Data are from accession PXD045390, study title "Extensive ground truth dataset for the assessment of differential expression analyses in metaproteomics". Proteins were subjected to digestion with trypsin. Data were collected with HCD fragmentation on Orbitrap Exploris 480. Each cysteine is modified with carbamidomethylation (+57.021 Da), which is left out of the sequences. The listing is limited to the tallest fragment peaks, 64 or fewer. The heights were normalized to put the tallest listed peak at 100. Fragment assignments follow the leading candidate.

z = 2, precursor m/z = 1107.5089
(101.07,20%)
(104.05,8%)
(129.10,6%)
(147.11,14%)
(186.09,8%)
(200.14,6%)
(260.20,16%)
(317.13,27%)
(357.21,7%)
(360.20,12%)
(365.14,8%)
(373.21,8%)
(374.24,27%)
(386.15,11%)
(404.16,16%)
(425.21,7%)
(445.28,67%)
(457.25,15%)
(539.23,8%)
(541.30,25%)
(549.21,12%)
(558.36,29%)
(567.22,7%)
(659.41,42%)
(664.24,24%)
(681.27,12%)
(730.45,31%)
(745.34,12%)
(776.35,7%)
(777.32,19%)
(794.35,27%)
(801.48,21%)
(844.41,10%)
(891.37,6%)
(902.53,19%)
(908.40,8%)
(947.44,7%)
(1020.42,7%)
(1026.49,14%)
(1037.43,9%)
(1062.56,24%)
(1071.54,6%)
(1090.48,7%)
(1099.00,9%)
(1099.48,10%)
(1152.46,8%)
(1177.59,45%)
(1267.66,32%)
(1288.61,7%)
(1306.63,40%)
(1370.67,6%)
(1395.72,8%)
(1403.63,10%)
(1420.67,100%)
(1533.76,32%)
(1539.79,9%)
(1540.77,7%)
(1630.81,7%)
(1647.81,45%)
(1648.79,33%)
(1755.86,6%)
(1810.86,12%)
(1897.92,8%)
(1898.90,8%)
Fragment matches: 1420.67 y13, 445.28 y4, 1647.81 y15, 1177.59 y11, 659.41 y6, 1306.63 y12, 1533.76 y14, 730.45 y7, 558.36 y5, 374.24 y3, 317.13 b3, 794.35 b7, 664.24 b6-NH3, 1062.56 y10, 801.48 y8, 101.07 imm Q, 777.32 b7-NH3, 902.53 y9, 404.16 b4, 260.20 y2, 147.11 y1, 549.21 b5-H2O, 1810.86 y16, 681.27 b6, 386.15 b4-H2O, 1403.63 y13-NH3, 1037.43 b9, 1099.00 precursor-NH3(2+), 908.40 b8, 539.23 a5, 365.14 int(SYN), 104.05 imm M, 1152.46 b10, 186.09 int(GQ), 1020.42 b9-NH3, 567.22 b5, 357.21 y3-NH3, 1288.61 y12-H2O, 776.35 b7-H2O, 129.10 y1-H2O, 891.37 b8-NH3
Peptide: MGQSYNLNEDCTAATIANIK
Chance of being right: 0.99
Precursor mass error: -2.7 ppm
Intensity explained: 77%
Backbone bonds with an ion: 17 of 19
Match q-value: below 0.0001
Stretches of unproven order: M1-Q3